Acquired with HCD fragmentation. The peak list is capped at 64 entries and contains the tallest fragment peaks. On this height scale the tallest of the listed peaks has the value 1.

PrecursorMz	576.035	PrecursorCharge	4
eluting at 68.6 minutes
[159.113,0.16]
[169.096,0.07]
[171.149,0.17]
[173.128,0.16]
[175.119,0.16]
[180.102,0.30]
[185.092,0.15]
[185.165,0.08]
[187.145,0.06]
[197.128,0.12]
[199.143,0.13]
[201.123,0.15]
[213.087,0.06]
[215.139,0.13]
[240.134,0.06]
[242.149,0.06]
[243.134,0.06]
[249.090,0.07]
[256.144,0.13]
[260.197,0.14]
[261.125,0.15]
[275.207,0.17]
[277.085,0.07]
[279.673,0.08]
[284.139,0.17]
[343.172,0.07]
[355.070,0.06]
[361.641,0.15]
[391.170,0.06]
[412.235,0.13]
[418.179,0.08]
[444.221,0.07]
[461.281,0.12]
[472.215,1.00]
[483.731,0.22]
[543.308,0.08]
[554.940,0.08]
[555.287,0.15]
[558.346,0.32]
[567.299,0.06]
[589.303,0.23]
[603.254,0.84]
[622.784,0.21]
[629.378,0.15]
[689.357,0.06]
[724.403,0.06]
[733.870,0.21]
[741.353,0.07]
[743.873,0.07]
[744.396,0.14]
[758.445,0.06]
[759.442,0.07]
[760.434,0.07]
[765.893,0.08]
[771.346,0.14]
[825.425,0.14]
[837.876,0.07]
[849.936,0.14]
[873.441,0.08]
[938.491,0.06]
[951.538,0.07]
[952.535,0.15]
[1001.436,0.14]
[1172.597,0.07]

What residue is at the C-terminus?
The residue is lysine (K).

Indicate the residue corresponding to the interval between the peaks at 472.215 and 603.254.
Gap: 131.039 | Match: methionine (M) | Residue mass: 131.040

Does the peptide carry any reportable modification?
No reportable modification.

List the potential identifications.
* RDAEMPATEKDLAEDAPWKK 99%

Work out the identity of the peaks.
275.207,y2
461.281,y3
558.346,y4
279.673,y4^2
629.378,y5
744.396,y6
873.441,y7
1172.597,y10
765.893,y13^2
849.936,y15^2
343.172,b3
472.215,b4
603.254,b5
771.346,b7
1001.436,b9
622.784,b11^2
444.221,a4
169.096,internal-PA
256.144,internal-PW-CO
284.139,internal-PW
412.235,internal-PWK

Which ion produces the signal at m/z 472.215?
The peak at m/z 472.215 belongs to b4, i.e. the first 4 residues (RDAE), charge 1+.

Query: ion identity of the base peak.
You are looking at b4 at m/z 472.215, which corresponds to the first 4 residues (RDAE), charge 1+.

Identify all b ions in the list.
b3, b4, b5, b7, b9 and b11.